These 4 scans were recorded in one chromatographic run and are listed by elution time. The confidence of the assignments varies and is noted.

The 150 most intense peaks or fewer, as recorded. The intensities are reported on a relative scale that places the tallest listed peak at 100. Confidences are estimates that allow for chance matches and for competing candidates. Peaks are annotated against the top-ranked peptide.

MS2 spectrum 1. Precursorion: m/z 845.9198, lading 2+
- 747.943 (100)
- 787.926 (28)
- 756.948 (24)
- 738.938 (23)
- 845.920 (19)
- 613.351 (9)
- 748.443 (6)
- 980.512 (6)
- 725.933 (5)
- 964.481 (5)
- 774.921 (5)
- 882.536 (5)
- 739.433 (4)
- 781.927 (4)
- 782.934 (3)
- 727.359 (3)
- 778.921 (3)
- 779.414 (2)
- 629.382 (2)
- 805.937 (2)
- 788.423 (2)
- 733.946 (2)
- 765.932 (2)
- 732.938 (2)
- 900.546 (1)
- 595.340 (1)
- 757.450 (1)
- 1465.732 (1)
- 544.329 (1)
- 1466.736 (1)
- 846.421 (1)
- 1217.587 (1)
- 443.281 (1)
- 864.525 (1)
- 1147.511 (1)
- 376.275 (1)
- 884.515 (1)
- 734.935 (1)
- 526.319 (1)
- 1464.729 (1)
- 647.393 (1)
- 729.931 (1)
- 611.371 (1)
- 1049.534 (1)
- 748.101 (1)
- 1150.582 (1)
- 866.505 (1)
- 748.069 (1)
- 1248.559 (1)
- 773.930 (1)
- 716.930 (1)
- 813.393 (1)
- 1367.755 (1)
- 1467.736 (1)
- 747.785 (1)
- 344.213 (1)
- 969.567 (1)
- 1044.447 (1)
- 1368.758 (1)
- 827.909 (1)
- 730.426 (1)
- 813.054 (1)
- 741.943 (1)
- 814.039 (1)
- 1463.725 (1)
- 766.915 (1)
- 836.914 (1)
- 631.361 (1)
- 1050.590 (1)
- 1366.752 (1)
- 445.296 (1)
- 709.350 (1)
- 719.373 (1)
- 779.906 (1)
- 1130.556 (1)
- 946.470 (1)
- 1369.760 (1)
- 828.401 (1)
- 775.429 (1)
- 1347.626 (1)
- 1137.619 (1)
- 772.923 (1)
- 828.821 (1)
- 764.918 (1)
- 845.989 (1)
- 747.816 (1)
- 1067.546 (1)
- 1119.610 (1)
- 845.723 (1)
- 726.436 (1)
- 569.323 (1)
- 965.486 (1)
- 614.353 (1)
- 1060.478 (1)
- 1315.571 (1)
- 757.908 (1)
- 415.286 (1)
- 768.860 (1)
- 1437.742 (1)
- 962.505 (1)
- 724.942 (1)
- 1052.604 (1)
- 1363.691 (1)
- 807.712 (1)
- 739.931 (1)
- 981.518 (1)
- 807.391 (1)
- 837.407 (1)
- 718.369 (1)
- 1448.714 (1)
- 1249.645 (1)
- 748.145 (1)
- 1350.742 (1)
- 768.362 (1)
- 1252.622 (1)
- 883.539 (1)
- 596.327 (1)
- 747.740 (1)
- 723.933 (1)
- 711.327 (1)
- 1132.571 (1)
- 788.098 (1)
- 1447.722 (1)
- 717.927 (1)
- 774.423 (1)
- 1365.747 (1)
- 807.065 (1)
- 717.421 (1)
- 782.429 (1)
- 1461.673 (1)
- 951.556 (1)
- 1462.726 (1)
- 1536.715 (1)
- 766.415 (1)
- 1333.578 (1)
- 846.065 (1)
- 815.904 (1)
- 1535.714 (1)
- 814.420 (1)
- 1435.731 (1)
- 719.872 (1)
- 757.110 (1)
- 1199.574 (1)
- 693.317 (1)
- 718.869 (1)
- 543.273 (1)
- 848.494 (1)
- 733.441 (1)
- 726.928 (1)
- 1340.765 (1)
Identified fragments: y1 (376.275), y2 (543.273), y4 (727.359), y6 (980.512), y7 (1147.511), y8 (1248.559), y9 (1347.626), b1 (344.213), b2 (443.281), b3 (544.329), b4 (711.327), b6 (964.481), b9 (1315.571), y2-H3PO4 (445.296), y4-H3PO4 (629.382), y4-H2O (709.350), y6-H3PO4 (882.536), y6-H2O (962.505), y7-H3PO4 (1049.534), y8-H3PO4 (1150.582), y9-H3PO4 (1249.645), b3-H2O (526.319), b4-H3PO4 (613.351), b4-H2O (693.317), b6-H3PO4 (866.505), b6-H2O (946.470), b8-H3PO4 (1050.590), b8-H2O (1130.556), b9-H3PO4 (1217.587), a2 (415.286), precursor-H2O++ (836.914), precursor++ (845.920), b4-H3PO4 M+1 (614.353), precursor++ M+1 (846.421), y6-H3PO4 M+1 (883.539), b6 M+1 (965.486), y6 M+1 (981.518)
Sequence: [TMT6plex]-NVTS[Phospho]PRPSS[Phospho]K[TMT6plex]
Assignment confidence: 50%
Alternatives: [TMT6plex]-NVTS[Phospho]PRPS[Phospho]SK[TMT6plex] 40%
Protein: Phosphatidylinositol 4-phosphate 5-kinase (PIP5K, Q8I239)
Precursor neutral mass: 1689.825 Da

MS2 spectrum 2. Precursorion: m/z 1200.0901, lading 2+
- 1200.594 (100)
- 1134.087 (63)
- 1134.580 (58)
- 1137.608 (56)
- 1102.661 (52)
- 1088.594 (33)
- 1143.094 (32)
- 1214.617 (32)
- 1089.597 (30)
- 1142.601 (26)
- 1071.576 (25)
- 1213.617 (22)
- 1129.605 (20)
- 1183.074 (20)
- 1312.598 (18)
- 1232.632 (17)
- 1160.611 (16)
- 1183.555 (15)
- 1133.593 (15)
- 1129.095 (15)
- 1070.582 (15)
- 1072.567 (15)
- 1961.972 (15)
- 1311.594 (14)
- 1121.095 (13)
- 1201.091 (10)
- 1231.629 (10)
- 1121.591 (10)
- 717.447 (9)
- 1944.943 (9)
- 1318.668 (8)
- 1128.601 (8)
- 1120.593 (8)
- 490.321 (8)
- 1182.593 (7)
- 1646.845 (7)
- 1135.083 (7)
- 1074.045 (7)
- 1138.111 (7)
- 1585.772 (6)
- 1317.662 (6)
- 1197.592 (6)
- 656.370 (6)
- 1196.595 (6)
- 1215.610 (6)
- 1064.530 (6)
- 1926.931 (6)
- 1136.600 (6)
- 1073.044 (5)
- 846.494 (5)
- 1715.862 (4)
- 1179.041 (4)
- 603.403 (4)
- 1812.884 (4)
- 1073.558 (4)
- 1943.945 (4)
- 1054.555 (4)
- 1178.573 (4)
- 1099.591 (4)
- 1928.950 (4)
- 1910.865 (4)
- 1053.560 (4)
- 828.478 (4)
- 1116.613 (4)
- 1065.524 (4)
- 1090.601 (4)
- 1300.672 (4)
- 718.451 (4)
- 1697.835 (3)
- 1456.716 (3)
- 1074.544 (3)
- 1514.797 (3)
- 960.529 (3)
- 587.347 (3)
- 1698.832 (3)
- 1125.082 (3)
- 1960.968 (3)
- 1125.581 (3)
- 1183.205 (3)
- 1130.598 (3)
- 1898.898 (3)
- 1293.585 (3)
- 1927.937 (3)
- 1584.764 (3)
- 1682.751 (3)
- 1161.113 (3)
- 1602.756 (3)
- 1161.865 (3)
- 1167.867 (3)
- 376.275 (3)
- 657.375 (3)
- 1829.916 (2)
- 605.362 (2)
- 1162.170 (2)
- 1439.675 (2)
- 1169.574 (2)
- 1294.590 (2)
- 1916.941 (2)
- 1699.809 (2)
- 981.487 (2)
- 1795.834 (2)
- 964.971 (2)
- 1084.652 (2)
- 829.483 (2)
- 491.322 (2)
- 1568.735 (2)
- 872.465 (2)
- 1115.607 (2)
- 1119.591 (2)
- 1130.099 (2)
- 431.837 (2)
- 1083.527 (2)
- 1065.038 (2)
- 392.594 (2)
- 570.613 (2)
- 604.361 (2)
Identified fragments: y1 (376.275), y2 (490.321), y3 (603.403), y4 (717.447), y5 (846.494), y6 (960.529), y7 (1088.594), y9 (1317.662), b3 (587.347), b9 (1311.594), b12 (1682.751), y5-H2O (828.478), y7-H2O (1070.582), y7-NH3 (1071.576), b4-H3PO4 (656.370), b9-H3PO4 (1213.617), b9-H2O (1293.585), b12-H3PO4 (1584.764), y2 M+1 (491.322), b4-H3PO4 M+1 (657.375), y4 M+1 (718.451), y5-H2O M+1 (829.483), y7 M+1 (1089.597), y7 M+2 (1090.601), b9-H3PO4 M+1 (1214.617), b9-H2O M+1 (1294.590), b9 M+1 (1312.598), y9 M+1 (1318.668)
Sequence: [TMT6plex]-RSNS[Phospho]NTINDQNENINK[TMT6plex]
Assignment confidence: 70%
Alternatives: [TMT6plex]-RSNSNT[Phospho]INDQNENINK[TMT6plex] 15%; [TMT6plex]-RS[Phospho]NSNTINDQNENINK[TMT6plex] 10%
Protein: Dual 3',5'-cyclic-AMP and -GMP phosphodiesterase beta (PDEbeta, Q8I6Z7)
Precursor neutral mass: 2398.166 Da

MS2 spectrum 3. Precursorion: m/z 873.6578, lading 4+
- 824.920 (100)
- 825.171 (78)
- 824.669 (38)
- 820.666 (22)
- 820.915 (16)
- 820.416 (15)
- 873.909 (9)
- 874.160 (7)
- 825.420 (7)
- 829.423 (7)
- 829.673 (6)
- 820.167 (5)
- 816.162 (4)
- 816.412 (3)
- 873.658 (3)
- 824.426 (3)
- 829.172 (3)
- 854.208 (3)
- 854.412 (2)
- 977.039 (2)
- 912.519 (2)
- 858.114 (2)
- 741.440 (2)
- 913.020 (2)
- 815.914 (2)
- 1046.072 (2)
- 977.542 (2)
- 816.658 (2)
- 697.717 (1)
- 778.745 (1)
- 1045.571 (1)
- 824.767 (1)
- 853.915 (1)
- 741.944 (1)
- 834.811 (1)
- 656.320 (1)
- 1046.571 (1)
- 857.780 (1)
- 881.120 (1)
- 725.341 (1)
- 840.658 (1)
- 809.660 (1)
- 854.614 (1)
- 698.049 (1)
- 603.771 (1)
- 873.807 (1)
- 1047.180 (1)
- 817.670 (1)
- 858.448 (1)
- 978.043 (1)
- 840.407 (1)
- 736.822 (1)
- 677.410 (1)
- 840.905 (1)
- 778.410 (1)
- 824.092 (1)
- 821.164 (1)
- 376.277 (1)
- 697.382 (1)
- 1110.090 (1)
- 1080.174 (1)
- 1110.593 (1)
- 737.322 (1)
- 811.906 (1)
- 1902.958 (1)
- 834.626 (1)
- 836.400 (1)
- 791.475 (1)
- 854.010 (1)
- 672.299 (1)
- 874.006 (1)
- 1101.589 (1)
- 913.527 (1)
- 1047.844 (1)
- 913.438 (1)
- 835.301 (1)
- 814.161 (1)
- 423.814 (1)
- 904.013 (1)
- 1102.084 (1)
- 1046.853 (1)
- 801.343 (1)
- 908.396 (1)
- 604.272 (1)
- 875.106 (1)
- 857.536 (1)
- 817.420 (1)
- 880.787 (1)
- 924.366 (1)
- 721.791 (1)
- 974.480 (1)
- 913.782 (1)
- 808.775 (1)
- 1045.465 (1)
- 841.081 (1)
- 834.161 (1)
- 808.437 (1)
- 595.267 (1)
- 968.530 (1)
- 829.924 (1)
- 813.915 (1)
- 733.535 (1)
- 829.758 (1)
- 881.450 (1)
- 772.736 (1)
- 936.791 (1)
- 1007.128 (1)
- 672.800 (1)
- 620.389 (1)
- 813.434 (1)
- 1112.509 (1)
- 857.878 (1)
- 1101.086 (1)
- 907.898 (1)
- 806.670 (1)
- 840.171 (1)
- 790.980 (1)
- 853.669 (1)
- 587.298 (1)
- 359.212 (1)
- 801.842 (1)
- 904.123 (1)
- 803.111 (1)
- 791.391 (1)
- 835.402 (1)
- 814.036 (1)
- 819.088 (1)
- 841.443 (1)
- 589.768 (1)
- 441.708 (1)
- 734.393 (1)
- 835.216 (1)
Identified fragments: y1 (376.277), y2 (733.535), y3++ (423.814), y6++ (620.389), y7++ (677.410), y8++ (741.440), y9++ (790.980), y11++ (912.519), y12++ (977.039), y13++ (1045.571), y13+++ (697.382), y14++ (1110.090), y15+++ (778.410), y16+++ (824.092), y17+++ (857.780), y18+++ (913.438), y20+++ (1007.128), b1 (359.212), b3 (587.298), y11-NH3++ (904.013), y12-NH3++ (968.530), y14-H2O++ (1101.086), y14-NH3++ (1101.589), b4-H3PO4 (656.320), b6-H3PO4 (924.366), precursor++++ (873.658), y13+++ M+1 (697.717), y13+++ M+2 (698.049), y8++ M+1 (741.944), y15+++ M+1 (778.745), y9++ M+1 (791.475), y17+++ M+1 (858.114), y17+++ M+2 (858.448), precursor++++ M+1 (873.909), precursor++++ M+2 (874.160), y11++ M+1 (913.020), y11++ M+2 (913.527), y12++ M+1 (977.542), y12++ M+2 (978.043), y13++ M+1 (1046.072), y13++ M+2 (1046.571), y14-NH3++ M+1 (1102.084), y14++ M+1 (1110.593)
Sequence: [TMT6plex]-ENNS[Phospho]S[Phospho]THNEHEENVQNTYELK[TMT6plex]K[TMT6plex]
Assignment confidence: 50%
Alternatives: [TMT6plex]-ENNS[Phospho]ST[Phospho]HNEHEENVQNTYELK[TMT6plex]K[TMT6plex] 20%; [TMT6plex]-ENNSS[Phospho]T[Phospho]HNEHEENVQNTYELK[TMT6plex]K[TMT6plex] 20%
Protein: Uncharacterized protein (PF3D7_0930800, C0H577)
Precursor neutral mass: 3490.602 Da

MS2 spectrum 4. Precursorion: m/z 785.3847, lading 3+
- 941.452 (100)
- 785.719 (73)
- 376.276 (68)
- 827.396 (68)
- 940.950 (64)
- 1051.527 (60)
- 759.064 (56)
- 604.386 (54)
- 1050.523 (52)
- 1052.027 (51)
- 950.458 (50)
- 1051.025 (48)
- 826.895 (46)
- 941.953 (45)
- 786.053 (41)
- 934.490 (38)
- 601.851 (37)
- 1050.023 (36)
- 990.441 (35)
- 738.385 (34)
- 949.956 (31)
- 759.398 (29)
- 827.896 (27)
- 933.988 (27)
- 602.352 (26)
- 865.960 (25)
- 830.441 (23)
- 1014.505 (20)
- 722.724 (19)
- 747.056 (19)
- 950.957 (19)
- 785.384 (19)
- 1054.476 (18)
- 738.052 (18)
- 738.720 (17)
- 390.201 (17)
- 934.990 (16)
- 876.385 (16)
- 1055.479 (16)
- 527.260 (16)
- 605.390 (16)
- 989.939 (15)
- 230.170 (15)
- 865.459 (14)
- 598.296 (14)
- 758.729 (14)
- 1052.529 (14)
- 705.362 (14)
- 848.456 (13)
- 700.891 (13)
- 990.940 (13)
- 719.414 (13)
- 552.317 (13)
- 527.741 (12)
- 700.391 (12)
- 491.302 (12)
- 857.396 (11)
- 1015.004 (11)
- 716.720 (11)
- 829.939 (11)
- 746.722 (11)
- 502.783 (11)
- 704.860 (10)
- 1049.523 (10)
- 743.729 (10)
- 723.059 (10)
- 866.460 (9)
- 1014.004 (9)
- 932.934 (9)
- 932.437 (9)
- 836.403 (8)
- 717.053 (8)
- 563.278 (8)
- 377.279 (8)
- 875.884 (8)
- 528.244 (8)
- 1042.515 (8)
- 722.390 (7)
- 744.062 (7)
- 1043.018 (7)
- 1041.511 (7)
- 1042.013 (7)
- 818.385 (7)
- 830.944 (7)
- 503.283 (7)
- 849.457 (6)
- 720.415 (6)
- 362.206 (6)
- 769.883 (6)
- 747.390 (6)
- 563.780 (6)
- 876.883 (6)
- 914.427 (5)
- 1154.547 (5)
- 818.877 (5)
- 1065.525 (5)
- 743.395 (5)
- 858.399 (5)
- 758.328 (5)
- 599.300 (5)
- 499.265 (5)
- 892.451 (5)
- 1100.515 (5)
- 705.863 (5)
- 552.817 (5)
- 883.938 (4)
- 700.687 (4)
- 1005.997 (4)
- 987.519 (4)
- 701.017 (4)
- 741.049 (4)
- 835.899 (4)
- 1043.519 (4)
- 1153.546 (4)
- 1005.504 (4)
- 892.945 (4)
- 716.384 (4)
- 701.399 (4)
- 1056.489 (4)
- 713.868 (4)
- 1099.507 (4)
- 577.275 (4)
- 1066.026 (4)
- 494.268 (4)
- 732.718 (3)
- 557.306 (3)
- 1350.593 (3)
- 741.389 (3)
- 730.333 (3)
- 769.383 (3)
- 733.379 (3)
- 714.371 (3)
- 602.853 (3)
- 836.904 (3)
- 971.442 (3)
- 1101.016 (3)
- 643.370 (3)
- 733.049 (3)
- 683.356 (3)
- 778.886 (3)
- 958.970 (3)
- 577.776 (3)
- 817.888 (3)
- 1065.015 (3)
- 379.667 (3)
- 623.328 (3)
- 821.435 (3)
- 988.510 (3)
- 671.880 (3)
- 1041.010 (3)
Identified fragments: y1 (376.276), y2 (491.302), y3 (604.386), y4 (719.414), y5 (848.456), y6++ (502.783), y7++ (552.317), y8++ (601.851), b1 (390.201), b2 (527.260), b3 (598.296), b4 (758.328), b4++ (379.667), b5 (857.396), b7 (971.442), b10 (1350.593), b13++ (875.884), b15++ (989.939), y4-H2O (701.399), y5-H2O (830.441), y6-NH3++ (494.268), y9-H3PO4++ (643.370), y9-H2O++ (683.356), y10-H3PO4++ (671.880), y11-H3PO4++ (700.391), y13-H3PO4++ (829.939), y14-H3PO4++ (865.459), y15-H3PO4++ (933.988), b8-H3PO4 (1054.476), b8-H3PO4++ (527.741), b9-H3PO4 (1153.546), b9-H3PO4++ (577.275), b11-H3PO4++ (704.860), b12-H3PO4++ (769.383), b13-H3PO4++ (826.895), b15-H3PO4++ (940.950), a1 (362.206), a2 (499.265), a4 (730.333), precursor+++ (785.384), cleaved tag (230.170), y1 M+1 (377.279), y6++ M+1 (503.283), b8-H3PO4++ M+1 (528.244), y7++ M+1 (552.817), b9-H3PO4++ M+1 (577.776), b3 M+1 (599.300), y8++ M+1 (602.352), y8++ M+2 (602.853), y3 M+1 (605.390), y11-H3PO4++ M+1 (700.891), b11-H3PO4++ M+1 (705.362), b11-H3PO4++ M+2 (705.863), y4 M+1 (720.415), b12-H3PO4++ M+1 (769.883), b13-H3PO4++ M+1 (827.396), b13-H3PO4++ M+2 (827.896), y5 M+1 (849.457), b5 M+1 (858.399), y14-H3PO4++ M+1 (865.960), y14-H3PO4++ M+2 (866.460), b13++ M+1 (876.385), b13++ M+2 (876.883), y15-H3PO4++ M+1 (934.490), y15-H3PO4++ M+2 (934.990), b15-H3PO4++ M+1 (941.452), b15-H3PO4++ M+2 (941.953), b15++ M+1 (990.441), b15++ M+2 (990.940), b8-H3PO4 M+1 (1055.479), b8-H3PO4 M+2 (1056.489), b9-H3PO4 M+1 (1154.547)
Sequence: [TMT6plex]-C[Carbamidomethyl]HAC[Carbamidomethyl]VGGT[Phospho]VVREDIDK[TMT6plex]
Assignment confidence: 99%
Alternatives: n/a
Calculated monoisotopic mass: 2353.1325 Da
Protein: RNA helicase (PF3D7_1468700, Q8IKF0)
Precursor neutral mass: 2353.132 Da

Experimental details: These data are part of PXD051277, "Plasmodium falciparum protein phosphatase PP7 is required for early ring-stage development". Species of origin: Plasmodium falciparum 3D7. The study examines the role of the calcium-dependent phosphatase PP7 in asexual blood-stage Plasmodium falciparum using a rapamycin-inducible DiCre gene disruption line. Schizonts from vehicle (DMSO) and rapamycin-treated PP7-HA:loxP parasites (five replicates each) were pooled into one TMT10plex set for phosphoproteomics, so each run mixes both conditions. Saponin-lysed schizont pellets, urea lysis, LysC/trypsin digestion, TMT10plex labelling and pooling, SMOAC (TiO2 then Fe-NTA) phosphopeptide enrichment, basic reversed-phase fractionation; Orbitrap Eclipse with HCD MS2 or SPS-MS3 acquisition. Sample details: strain: 3D7 DiCre PP7-HA:loxP; material: schizonts (saponin-lysed parasite pellet); medium: RPMI 1640 with Albumax II in human erythrocytes; extract: SMOAC phosphopeptide enrichment, basic reversed-phase fractionation; tmt channels: vehicle (DMSO) vs rapamycin-induced PP7 disruption, 5 each; fraction: fraction 4. Proteolysis: trypsin. Spectra from Orbitrap Eclipse, fragmentation method CID.